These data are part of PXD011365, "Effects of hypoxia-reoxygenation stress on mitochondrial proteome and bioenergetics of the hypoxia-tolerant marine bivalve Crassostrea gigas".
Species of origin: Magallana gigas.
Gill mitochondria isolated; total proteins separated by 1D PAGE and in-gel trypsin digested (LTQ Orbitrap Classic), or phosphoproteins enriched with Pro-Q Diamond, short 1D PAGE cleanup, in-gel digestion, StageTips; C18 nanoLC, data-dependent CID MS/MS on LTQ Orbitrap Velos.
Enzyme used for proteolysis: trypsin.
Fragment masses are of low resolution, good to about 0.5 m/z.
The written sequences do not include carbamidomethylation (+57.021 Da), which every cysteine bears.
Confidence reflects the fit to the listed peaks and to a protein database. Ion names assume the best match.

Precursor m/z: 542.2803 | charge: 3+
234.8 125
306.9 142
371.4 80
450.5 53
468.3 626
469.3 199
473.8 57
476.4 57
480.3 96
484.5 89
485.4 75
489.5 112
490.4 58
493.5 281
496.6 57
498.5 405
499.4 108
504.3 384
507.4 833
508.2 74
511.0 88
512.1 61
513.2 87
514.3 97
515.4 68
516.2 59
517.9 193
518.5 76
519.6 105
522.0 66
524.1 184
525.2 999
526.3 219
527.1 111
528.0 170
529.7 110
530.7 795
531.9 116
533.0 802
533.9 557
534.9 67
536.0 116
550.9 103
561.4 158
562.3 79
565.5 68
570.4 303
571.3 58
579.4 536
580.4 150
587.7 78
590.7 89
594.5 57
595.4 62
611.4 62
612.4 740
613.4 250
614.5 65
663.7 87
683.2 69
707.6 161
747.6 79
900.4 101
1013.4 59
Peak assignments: 371.4 y3, 468.3 y4, 234.8 y4^2, 525.2 y5, 612.4 y6, 306.9 y6^2, 663.7 y13^2, 707.6 y14^2, 504.3 y15^3, 900.4 b9, 1013.4 b10, 507.4 b10^2, 550.9 b11^2, 579.4 b12^2, 570.4 b12-H2O^2, 498.5 b10-H2O^2 or y15-H2O^3, 469.3 y4 isotope, 526.3 y5 isotope, 613.4 y6 isotope
Top hit: NPSKTEEGGLSGPPVR, probability 0.99
Chemical formula: C68H113N21O25
Monoisotopic mass: 1623.8216 Da
Precursor mass error: -1.6 ppm
Matched intensity: 51%
Backbone bonds with an ion: 8 of 15
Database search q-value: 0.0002
Precursor neutral mass: 1623.819 Da